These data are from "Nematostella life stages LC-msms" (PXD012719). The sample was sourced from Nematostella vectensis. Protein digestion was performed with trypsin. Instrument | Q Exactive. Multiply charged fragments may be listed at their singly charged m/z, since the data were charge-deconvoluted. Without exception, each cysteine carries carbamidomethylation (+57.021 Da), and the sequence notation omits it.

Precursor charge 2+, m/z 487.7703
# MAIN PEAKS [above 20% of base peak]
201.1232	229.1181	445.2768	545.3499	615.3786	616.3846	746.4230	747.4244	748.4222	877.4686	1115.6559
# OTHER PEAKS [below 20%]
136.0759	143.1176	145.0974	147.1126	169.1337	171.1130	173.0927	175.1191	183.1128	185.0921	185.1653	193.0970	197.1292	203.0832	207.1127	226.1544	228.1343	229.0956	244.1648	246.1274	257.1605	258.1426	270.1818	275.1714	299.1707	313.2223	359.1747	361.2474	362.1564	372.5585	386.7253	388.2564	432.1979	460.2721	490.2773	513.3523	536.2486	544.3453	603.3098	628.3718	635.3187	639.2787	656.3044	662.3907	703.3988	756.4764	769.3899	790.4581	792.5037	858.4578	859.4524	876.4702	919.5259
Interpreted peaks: [(147.1126, "y1"), (201.1232, "a2"), (228.1343, "int. AVG"), (229.1181, "b2"), (257.1605, "y2-H2O"), (258.1426, "y2-NH3"), (270.1818, "int. VGL"), (275.1714, "y2"), (299.1707, "int. GLQ"), (359.1747, "int. MAVG"), (388.2564, "y3"), (445.2768, "y4"), (544.3453, "y5"), (615.3786, "y6"), (746.4230, "y7")]
Assignment: VEMAVGLQK (confidence 0.99)
Theoretical neutral mass: 973.5267 Da
Error: -0.6 ppm
Bonds covered: 7 of 8
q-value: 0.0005
Observed mass: 973.526 Da
Order not shown by the fragments: V1-E2